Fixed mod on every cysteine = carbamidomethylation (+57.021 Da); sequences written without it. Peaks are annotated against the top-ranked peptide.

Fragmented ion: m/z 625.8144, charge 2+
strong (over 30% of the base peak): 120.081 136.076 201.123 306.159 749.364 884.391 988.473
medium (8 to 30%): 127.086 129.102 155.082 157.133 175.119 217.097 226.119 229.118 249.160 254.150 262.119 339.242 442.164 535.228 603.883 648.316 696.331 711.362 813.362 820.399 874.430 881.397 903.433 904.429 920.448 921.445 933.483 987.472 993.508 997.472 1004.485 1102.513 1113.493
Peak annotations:
175.119,y1 +R
813.362,y6
884.391,y7 +A
997.472,y8 +I
155.082,b2 +GP
254.150,b3 +V
820.399,y7-CH4SO
933.483,y8-CH4SO
127.086,a2
Putative IDs: {"GPVIAVSDW(+3.99)M(+15.99)R": "very low, 35%"}
Observed mass: 1249.614 Da

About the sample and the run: Sample origin: Mycobacterium tuberculosis H37Rv. Proteolytic enzyme: trypsin. The spectra were recorded on Orbitrap Eclipse.